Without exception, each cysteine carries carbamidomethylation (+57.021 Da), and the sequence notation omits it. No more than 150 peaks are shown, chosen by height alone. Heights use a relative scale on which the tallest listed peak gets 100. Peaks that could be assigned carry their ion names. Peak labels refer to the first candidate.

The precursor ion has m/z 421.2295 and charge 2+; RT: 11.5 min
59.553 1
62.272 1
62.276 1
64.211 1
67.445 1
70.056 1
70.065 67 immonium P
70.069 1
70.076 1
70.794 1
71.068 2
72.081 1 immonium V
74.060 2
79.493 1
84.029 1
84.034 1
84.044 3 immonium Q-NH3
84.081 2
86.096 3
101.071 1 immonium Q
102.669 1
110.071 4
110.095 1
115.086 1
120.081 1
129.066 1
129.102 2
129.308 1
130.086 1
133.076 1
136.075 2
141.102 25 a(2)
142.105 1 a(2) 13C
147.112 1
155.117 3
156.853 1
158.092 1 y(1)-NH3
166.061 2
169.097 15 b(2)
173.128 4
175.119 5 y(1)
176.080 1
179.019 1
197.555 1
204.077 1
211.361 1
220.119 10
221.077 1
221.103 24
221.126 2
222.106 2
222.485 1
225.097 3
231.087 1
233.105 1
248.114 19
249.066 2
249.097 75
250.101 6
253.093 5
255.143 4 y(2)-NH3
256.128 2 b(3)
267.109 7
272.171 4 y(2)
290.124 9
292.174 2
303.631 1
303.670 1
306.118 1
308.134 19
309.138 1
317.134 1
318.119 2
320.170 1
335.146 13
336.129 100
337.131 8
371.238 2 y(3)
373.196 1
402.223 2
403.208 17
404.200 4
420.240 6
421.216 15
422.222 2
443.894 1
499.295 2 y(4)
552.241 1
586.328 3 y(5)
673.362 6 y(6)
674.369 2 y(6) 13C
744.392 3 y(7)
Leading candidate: PASSQVPR
Certainty: strong, 95%
Lower-ranked matches: nothing close
Mods: none; Bond coverage: 7 of 7; Precursor neutral mass: 840.444 Da; Order not fixed by the main ion series: none

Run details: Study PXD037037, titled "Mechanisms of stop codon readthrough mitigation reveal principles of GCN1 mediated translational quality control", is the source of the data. Organisms in this study: Caenorhabditis elegans and Homo sapiens. Protein digestion was performed with trypsin. Instrument: Q Exactive HF, HCD.